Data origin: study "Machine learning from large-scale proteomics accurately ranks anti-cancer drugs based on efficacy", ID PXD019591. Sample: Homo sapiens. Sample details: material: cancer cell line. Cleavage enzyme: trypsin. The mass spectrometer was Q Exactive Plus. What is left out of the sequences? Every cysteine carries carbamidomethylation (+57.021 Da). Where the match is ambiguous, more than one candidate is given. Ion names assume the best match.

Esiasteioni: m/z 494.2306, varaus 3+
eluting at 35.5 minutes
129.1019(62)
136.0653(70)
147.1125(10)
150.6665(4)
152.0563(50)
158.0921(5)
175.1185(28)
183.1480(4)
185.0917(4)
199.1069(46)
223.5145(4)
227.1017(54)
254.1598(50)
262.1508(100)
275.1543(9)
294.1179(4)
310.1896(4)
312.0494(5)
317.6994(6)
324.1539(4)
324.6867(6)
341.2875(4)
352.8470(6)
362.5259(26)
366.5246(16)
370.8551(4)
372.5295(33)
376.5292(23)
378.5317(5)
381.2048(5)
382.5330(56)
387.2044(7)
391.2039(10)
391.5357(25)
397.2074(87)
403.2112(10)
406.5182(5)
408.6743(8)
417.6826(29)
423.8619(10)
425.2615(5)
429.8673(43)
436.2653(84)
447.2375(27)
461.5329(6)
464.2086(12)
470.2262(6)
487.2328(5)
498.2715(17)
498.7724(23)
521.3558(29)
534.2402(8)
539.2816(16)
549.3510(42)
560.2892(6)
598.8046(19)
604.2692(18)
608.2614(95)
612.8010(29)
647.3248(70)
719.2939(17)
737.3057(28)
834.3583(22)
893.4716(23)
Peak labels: 175.1185 y1, 262.1508 y2, 464.2086 y4, 608.2614 y6, 737.3057 y7, 834.3583 y8, 417.6826 y8++, 254.1598 b2, 534.2402 b4, 647.3248 b5, 158.0921 y1-NH3, 719.2939 y7-H2O, 408.6743 y8-H2O++, 436.2653 b4-H3PO4, 549.3510 b5-H3PO4, 397.2074 int. LPEG
Candidate: RPS[Phospho]ILPEGSSDSR
Chance of being right: 99%
Modifications: phosphorylation on S3 | Monoisotopic mass: 1479.6719 Da | Intensity explained: 44% | Backbone bonds with an ion: 8 of 12 | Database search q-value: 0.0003 | Source protein: Rho guanine nucleotide exchange factor 5 (ARHGEF5, Q12774) | Residues: 1042-1054 | Taxon: Homo sapiens | Observed mass: 1479.670 Da